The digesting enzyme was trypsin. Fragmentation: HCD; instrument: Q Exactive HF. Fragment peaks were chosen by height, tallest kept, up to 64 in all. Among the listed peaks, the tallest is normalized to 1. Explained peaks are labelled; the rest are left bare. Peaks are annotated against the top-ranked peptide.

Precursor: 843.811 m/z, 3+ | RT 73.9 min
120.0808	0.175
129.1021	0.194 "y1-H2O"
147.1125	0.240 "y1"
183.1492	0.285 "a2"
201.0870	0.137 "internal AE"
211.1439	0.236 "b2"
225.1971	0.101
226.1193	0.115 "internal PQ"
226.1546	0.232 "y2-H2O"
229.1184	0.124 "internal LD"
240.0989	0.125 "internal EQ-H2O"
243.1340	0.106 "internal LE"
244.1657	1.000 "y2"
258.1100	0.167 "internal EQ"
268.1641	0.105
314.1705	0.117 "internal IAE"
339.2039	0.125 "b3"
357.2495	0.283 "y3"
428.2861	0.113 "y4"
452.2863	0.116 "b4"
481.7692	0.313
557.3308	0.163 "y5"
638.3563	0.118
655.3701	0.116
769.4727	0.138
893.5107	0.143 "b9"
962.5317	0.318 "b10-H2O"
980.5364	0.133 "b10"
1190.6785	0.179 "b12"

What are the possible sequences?
IPQLLDAAASPLIAEQEVLEALPK
Estimated probability: 99%

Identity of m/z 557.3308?
m/z: 557.3308 | Ion: y5 | Description: the last 5 residues (EALPK), charge 1+

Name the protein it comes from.
Neutral cholesterol ester hydrolase 1 (Nceh1, Q8BLF1), residues 316 to 339.

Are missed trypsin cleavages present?
None present.

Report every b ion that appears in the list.
b2, b3, b4, b9, b10 and b12.